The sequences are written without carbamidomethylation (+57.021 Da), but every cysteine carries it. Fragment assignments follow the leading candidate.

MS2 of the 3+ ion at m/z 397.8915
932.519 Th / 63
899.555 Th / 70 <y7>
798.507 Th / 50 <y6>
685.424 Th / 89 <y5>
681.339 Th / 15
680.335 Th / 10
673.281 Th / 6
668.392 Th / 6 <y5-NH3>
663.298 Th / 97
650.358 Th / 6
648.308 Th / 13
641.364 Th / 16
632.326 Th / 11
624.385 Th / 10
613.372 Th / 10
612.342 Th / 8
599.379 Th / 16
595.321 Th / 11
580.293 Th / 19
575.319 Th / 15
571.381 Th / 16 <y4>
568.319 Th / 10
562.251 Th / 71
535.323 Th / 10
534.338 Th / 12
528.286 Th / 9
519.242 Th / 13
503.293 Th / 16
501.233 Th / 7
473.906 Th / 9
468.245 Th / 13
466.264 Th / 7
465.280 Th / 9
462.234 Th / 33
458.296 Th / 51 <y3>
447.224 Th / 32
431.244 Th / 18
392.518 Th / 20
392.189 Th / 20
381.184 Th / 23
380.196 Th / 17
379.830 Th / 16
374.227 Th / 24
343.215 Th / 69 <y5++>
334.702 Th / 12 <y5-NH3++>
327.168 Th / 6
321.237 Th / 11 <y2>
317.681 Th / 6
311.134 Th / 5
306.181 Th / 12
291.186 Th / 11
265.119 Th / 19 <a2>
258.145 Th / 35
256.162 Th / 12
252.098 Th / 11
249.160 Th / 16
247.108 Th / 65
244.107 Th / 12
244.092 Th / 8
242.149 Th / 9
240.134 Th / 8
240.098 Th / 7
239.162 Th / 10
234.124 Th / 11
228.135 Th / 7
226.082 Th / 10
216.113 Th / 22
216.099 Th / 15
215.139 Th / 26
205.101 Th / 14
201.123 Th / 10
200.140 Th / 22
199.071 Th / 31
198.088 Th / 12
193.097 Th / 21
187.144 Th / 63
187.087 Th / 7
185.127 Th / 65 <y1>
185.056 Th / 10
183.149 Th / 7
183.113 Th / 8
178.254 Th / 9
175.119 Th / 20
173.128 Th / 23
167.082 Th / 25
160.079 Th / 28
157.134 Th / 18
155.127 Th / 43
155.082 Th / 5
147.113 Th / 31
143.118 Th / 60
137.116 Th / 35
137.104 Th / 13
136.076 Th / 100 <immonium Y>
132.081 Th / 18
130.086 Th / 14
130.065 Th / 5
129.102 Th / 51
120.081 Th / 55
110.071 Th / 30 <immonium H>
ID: EYTINIHK(+8)R(+10) [99%]
Formula: C40[13C]12H84N10[15N]6O15
Monoisotopic mass: 1190.6527 Da
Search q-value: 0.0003
Neutral mass: 1190.653 Da

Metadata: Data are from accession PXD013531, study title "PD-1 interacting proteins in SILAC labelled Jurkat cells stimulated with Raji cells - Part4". Sample organism: Homo sapiens. The sample: strain: Jurkat T cells with heavy-labelled Raji B cells; material: PD-1-OST affinity-purified complexes from cell lysate; extract: Strep-Tactin affinity purification. Proteins were cut into peptides with trypsin. MS used: Orbitrap Fusion Lumos. The peak lists were processed by MaxQuant, which moves fragments of known charge to their 1+ m/z.